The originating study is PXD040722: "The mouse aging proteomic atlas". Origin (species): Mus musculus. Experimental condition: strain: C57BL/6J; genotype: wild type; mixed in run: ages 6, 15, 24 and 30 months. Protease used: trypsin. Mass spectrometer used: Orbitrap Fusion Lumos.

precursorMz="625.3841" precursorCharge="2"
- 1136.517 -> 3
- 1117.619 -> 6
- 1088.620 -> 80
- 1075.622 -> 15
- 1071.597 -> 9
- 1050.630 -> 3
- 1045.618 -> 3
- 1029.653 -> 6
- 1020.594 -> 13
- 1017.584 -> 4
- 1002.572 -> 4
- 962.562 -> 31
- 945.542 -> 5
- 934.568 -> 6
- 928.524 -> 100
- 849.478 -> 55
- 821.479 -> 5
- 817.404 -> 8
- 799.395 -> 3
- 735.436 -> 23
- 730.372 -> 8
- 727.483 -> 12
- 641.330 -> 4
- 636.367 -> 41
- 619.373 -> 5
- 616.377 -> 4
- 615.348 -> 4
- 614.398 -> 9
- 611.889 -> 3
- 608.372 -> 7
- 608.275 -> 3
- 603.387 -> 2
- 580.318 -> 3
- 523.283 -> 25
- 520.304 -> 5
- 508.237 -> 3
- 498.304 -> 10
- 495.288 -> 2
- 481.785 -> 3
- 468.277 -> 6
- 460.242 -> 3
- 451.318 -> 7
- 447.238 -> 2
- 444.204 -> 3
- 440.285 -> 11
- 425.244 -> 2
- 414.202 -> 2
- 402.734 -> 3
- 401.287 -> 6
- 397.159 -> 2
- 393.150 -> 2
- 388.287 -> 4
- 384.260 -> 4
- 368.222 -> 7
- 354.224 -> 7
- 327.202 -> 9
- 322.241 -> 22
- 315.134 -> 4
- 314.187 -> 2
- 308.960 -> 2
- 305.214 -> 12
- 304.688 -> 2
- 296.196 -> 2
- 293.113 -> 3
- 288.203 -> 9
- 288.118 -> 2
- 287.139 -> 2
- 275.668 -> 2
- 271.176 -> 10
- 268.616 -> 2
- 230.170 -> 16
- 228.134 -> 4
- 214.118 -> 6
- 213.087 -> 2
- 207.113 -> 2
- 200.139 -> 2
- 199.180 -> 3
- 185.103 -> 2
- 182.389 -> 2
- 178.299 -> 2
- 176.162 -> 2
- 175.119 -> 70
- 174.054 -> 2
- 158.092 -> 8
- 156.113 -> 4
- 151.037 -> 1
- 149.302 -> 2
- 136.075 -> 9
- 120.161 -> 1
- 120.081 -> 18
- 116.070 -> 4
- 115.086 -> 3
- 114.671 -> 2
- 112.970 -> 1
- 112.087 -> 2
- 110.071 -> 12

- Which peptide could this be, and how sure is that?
  [TMTpro]-W[Dioxidation]IVNLIR - 90%

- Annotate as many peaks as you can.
  175.119 -> y1; 288.203 -> y2; 401.287 -> y3; 614.398 -> y5; 727.483 -> y6; 523.283 -> b1; 636.367 -> b2; 735.436 -> b3; 849.478 -> b4; 962.562 -> b5; 158.092 -> y1-NH3; 271.176 -> y2-NH3; 384.260 -> y3-NH3; 498.304 -> y4-NH3; 945.542 -> b5-NH3; 495.288 -> a1; 608.372 -> a2; 821.479 -> a4; 934.568 -> a5; 616.377 -> precursor-H2O(2+); 327.202 -> internal IVN; 440.285 -> internal IVNL; 112.087 -> imm(R-NH3); 305.214 -> tag ion

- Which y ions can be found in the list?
  y1, y2, y3, y5 and y6.

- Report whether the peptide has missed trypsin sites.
  No missed cleavages.

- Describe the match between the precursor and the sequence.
  The calculated m/z equals 625.3830; accordingly, the error equals +1.7 ppm.

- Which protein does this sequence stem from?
  Eukaryotic translation initiation factor 3 subunit E (Eif3e, P60229), residues 370 to 376.